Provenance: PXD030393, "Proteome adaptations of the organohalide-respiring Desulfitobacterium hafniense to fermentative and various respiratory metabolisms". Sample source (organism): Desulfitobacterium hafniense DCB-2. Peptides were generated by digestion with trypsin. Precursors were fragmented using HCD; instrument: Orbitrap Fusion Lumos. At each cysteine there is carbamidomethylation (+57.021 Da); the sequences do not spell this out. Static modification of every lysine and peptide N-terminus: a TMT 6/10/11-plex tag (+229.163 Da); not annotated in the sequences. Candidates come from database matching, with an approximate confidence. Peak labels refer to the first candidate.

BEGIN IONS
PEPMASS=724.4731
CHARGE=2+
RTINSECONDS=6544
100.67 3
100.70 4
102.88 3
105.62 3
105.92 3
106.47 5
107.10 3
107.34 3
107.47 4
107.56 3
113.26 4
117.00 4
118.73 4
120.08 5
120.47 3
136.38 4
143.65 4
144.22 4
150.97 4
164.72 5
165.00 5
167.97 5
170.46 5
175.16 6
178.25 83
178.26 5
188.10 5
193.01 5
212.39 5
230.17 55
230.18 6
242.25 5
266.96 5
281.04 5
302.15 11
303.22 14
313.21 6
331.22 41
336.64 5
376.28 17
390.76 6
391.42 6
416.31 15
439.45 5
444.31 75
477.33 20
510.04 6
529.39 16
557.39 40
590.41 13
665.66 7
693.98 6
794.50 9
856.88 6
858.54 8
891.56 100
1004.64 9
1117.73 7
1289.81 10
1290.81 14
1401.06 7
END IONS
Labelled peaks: y1 +K = 376.28 | y2 +T = 477.33 | y3 +L = 590.41 | y5 +GF = 794.50 | y6 +P = 891.56 | y7 +I = 1004.64 | y8 +I = 1117.73 | b1 +T = 331.22 | b2 +I = 444.31 | b3 +I = 557.39 | b6 +PGF = 858.54 | a1 = 303.22 | a2 = 416.31 | a3 = 529.39 | internal PGF = 302.15 | F immonium = 120.08 | intact tag = 230.17
Rank 1: TIIPGFLTK 99%
Modified residues: only the fixed ones
Theoretical neutral mass: 1446.9216 Da
Mass error: +6.9 ppm
Backbone bonds with an ion: 7 of 8
Taxon: Desulfitobacterium hafniense
Peptide ends: one end was not made by the enzyme
Order taken from the database: G5-F6